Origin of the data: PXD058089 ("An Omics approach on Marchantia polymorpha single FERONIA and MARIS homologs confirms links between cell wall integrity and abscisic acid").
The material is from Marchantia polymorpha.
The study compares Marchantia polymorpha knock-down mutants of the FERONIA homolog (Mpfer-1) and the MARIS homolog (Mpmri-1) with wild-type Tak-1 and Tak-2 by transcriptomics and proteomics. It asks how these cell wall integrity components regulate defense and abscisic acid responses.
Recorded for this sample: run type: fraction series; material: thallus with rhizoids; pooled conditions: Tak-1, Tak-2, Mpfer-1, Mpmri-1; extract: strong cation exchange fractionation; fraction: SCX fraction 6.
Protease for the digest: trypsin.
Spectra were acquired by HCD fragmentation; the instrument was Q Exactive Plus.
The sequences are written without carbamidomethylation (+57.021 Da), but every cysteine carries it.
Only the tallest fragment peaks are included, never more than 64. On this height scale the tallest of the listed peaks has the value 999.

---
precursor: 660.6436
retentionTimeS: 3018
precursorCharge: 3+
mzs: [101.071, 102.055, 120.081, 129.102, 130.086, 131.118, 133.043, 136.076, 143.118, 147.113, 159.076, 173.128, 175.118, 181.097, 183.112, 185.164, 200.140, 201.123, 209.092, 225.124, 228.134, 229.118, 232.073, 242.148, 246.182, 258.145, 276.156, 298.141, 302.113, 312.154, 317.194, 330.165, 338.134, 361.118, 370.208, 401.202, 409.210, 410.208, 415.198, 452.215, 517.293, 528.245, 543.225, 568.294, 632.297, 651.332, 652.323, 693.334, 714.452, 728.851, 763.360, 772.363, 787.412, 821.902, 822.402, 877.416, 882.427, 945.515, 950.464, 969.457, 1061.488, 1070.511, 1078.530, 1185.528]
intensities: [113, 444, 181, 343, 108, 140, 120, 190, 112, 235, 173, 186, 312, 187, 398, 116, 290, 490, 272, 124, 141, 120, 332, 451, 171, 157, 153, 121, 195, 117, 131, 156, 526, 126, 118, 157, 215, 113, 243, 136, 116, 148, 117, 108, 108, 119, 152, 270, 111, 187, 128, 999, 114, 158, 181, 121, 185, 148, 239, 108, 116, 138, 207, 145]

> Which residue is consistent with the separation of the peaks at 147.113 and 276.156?
That is a gap of 129.043, so it matches glutamate (E) (residue mass 129.043).

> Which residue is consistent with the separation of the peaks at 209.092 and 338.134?
The match is glutamate (E): gap 129.042, residue mass 129.043.

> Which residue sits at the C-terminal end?
Lysine, i.e. K.

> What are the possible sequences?
* (pyro)-QPEVSASLDTSPEKHDEK (firm)

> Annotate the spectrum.
101.071,Imm-Q
102.055,Imm-E
129.102,y_1-H2O
130.086,y_1-NH3
147.113,y_1
181.097,a_2
209.092,b_2
258.145,y_2-H2O
276.156,y_2
312.154,int. LDT-H2O
330.165,int. LDT
338.134,b_3
528.245,y_4
693.334,y_12++
728.851,y_13++
763.360,y_14-H2O++
772.363,y_14++
821.902,y_15++
822.402,y_15++ 13C
877.416,y_16-H2O++
882.427,y_7
969.457,y_8
1070.511,y_9
1185.528,y_10